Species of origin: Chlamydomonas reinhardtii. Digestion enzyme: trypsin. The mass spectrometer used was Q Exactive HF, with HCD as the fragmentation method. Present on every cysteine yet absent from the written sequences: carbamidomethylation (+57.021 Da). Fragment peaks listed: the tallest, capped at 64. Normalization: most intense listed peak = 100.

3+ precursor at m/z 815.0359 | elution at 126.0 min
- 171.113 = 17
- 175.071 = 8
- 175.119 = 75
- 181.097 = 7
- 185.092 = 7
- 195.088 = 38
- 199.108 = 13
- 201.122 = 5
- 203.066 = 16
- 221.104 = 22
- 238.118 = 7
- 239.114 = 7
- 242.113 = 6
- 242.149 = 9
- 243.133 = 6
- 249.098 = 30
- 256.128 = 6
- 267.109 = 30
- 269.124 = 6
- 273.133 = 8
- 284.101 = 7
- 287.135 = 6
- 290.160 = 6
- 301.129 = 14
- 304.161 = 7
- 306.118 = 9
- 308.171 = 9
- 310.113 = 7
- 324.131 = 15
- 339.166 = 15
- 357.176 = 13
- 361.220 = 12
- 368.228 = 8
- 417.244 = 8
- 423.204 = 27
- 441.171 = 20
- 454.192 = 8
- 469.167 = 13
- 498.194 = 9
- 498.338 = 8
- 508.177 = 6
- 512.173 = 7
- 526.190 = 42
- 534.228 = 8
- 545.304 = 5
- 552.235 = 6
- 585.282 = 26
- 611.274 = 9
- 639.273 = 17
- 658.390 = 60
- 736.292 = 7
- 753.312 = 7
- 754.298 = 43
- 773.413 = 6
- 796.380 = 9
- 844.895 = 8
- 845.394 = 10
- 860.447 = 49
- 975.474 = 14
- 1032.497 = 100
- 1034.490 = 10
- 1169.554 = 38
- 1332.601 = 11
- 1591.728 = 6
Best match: GLASCQCWVPDPPGSNEQRER
Confidence: moderate
Not ruled out: none
Precursor neutral mass: 2442.086 Da
Ions assigned: 171.113 [b2] | 175.119 [y1] | 242.149 [b3] | 287.135 [y2-17] | 304.161 [y2] | 585.282 [y10^2] | 975.474 [y8] | 1169.554 [y10]